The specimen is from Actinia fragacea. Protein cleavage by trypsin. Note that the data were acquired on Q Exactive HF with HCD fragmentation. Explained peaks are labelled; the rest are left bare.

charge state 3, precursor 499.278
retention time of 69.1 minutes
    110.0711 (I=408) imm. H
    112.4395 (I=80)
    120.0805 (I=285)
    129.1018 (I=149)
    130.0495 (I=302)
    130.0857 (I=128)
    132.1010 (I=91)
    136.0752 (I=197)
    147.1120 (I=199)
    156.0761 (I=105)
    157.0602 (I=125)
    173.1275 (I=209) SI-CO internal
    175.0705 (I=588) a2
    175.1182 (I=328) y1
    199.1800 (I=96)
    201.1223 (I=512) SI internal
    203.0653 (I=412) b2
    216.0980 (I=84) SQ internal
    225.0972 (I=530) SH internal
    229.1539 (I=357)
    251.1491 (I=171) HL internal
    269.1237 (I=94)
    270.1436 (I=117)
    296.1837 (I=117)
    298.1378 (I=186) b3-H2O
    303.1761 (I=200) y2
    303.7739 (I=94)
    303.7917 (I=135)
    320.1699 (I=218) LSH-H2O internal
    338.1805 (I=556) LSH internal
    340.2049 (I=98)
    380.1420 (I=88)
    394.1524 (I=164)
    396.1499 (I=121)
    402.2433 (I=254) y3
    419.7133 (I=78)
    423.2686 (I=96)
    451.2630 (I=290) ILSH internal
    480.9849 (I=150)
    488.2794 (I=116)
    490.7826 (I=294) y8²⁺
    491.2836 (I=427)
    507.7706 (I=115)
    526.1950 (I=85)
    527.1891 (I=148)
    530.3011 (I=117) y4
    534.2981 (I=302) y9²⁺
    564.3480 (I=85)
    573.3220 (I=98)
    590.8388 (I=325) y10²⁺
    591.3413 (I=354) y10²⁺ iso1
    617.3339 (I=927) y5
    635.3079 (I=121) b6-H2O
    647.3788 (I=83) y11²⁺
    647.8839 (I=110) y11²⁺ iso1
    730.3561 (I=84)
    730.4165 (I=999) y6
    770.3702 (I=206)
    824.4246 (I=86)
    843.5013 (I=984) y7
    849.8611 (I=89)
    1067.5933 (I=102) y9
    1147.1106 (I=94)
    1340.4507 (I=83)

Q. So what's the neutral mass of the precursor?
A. The neutral mass is 1494.812 Da, from (m/z − 1.00728) × 3.

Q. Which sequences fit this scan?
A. DSILSHLLSQVQR [99%]

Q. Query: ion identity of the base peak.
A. That's y6 at m/z 730.4165, in other words the last 6 residues (LSQVQR), charge 1+.

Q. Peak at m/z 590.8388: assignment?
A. m/z 590.8388 corresponds to y10²⁺, i.e. the last 10 residues (LSHLLSQVQR), charge 2+.

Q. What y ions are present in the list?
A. y1, y2, y3, y4, y5, y6, y7, y8, y9, y10 and y11.

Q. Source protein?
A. Uncharacterized protein LOC116287253 isoform X1 (LOC116287253, A0A6P8H2A9, Actinia tenebrosa), residues 180 to 192.